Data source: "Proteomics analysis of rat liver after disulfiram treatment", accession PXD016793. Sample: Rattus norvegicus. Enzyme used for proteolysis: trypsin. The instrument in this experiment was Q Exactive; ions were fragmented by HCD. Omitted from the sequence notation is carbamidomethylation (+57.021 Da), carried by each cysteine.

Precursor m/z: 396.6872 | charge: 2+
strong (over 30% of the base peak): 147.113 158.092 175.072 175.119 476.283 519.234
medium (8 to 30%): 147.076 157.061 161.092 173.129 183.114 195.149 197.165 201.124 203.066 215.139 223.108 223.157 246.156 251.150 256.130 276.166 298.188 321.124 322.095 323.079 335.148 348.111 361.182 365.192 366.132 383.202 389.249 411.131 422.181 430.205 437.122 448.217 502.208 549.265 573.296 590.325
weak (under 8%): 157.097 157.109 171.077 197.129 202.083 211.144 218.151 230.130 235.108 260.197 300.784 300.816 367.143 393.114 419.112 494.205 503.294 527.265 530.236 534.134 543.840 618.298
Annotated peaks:
mz,ion
175.119,y(1)
335.148,y(2)
422.181,y(3)
519.234,y(4)
618.298,y(5)
175.072,b(2)
157.109,y(1)-H2O
158.092,y(1)-NH3
502.208,y(4)-NH3
157.061,b(2)-H2O
256.130,b(3)-H2O
147.076,a(2)
Peptide matches:
- SSVPSCR 0.98
Cleavages seen: 5 of 6
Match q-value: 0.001
Measured neutral mass: 791.360 Da